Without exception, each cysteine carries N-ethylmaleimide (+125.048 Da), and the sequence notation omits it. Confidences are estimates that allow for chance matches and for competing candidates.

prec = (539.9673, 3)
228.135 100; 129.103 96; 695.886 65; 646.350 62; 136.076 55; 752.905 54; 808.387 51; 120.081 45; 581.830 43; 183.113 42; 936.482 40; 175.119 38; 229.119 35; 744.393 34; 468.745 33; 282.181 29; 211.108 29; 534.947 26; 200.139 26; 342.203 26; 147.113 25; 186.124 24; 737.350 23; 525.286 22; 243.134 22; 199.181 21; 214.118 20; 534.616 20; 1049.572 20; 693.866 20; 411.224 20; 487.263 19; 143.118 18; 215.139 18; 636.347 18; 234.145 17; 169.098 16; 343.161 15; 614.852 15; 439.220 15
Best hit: LNVEIIKAENLM[+15.9949]SK [99%]
Modified residues: oxidation on M12
Formula: C70H124N18O23S
Calculated mass: 1616.8807 Da
Precursor mass error: -0.4 ppm
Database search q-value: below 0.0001
Protein: Protein unc-13 homolog 4B (stac, Q9VBY8)
Protein positions: 181-194
Organism: Drosophila melanogaster
Measured neutral mass: 1616.880 Da
Order not fixed by the main ion series: E9-M12
What each peak is:
129.103 → y1-H2O
147.113 → y1
186.124 → int(NV-CO)
200.139 → a2
211.108 → b2-NH3
214.118 → int(NV)
215.139 → int(EI-CO)
228.135 → b2
229.119 → int(VE)
234.145 → y2
243.134 → int(EI)
342.203 → int(VEI)
343.161 → int(NVE)
439.220 → b4-NH3
468.745 → y8^2
525.286 → y9^2
581.830 → y10^2
646.350 → y11^2
695.886 → y12^2
737.350 → y6
744.393 → y13-NH3^2
752.905 → y13^2
808.387 → y7
936.482 → y8
1049.572 → y9

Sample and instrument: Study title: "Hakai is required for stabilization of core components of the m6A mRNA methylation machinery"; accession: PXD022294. organism=Drosophila melanogaster. Experimental condition: strain: S2R+; material: cells; genotype: control knockdown (lacZ dsRNA). enzyme=trypsin. Peptides were fragmented with HCD and the spectra were recorded on Q Exactive Plus.